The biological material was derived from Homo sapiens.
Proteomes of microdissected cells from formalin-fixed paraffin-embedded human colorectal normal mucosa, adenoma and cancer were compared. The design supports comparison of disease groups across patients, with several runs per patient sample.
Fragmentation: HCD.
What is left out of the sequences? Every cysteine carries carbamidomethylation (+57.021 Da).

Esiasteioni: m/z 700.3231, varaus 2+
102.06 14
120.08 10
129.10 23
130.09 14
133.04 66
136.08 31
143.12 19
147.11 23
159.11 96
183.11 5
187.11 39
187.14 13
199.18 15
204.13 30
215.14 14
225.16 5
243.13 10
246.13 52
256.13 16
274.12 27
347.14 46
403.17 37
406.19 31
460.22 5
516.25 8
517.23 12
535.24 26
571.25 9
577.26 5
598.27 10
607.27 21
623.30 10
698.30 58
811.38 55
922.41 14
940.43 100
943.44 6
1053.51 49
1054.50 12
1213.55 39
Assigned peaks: 147.11 [y1 +K], 204.13 [y2 +G], 406.19 [y4 +SD], 535.24 [y5 +E], 698.30 [y6 +Y], 811.38 [y7 +L], 940.43 [y8 +E], 1053.51 [y9 +L], 1213.55 [y10 +C], 607.27 [y10(2+)], 187.11 [b2 +SV], 347.14 [b3 +C], 460.22 [b4 +L], 129.10 [y1-18], 130.09 [y1-17], 517.23 [y5-18], 598.27 [y10-18(2+)], 571.25 [b5-18], 159.11 [a2], 215.14 [internal LE-28], 243.13 [internal LE], 246.13 [internal CL-28], 274.12 [internal CL], 403.17 [internal CLE], 102.06 [Imm-E], 133.04 [Imm-C(cam)], 136.08 [Imm-Y]
Candidates:
  SVCLELYESDGK	confident
PTMs: only the fixed ones
Chemical formula: C59H94N14O23S
Calculated mass: 1398.6337 Da
Mass error: -1.5 ppm
Share of listed intensity explained: 87%
Backbone bonds with an ion: 9 of 11
Protein: Heat shock 70 kDa protein 14 (HSPA14, Q0VDF9)
Protein's organism: Homo sapiens
Observed mass: 1398.632 Da
Order taken from the database: S1-V2, S9-D10